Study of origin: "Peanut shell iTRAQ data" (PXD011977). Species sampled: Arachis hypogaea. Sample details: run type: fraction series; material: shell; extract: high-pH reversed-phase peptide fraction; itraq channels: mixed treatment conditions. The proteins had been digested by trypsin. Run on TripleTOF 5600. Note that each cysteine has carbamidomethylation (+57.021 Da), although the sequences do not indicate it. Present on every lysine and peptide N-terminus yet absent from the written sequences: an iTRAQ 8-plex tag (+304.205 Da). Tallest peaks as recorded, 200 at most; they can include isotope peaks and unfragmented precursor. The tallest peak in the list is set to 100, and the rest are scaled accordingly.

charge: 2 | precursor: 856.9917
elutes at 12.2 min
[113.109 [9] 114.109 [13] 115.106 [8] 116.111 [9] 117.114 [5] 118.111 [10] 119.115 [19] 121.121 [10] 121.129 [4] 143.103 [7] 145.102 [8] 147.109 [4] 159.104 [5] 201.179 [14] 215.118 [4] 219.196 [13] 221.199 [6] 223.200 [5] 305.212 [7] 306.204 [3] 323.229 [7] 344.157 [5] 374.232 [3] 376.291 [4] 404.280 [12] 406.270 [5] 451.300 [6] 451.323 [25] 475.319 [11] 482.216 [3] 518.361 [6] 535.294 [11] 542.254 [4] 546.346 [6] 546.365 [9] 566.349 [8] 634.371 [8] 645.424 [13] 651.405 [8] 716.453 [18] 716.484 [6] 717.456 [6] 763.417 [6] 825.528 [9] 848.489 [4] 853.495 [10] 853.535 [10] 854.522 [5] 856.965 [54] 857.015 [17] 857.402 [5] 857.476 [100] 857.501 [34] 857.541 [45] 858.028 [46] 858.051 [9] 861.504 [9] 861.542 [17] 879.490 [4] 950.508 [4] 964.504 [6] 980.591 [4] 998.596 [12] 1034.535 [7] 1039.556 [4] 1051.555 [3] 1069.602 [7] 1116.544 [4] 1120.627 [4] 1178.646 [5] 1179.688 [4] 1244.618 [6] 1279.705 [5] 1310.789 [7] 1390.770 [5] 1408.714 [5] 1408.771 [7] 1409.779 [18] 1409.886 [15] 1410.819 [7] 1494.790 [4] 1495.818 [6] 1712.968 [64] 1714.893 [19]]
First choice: TEVEAEAIDK
Est. probability: 99%
PTMs: only the fixed ones | Monoisotopic mass: 1711.9454 Da | Mass error: +13.7 ppm | Explained intensity: 25% | Backbone bonds with an ion: 6 of 9 | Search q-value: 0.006 | Precursor neutral mass: 1711.969 Da | Order taken from the database: T1-E2, A5-A7
Peak labels: 113.109 [tag reporter]; 114.109 [tag reporter]; 115.106 [tag reporter]; 116.111 [tag reporter]; 117.114 [tag reporter]; 118.111 [tag reporter]; 119.115 [tag reporter]; 121.121 [tag reporter]; 305.212 [tag ion]; 451.323 [y1]; 535.294 [b2]; 566.349 [y2]; 634.371 [b3]; 763.417 [b4]; 861.504 [y5-18]; 1034.535 [b7]; 1178.646 [y8]; 1244.618 [b9-18]; 1712.968 [precursor]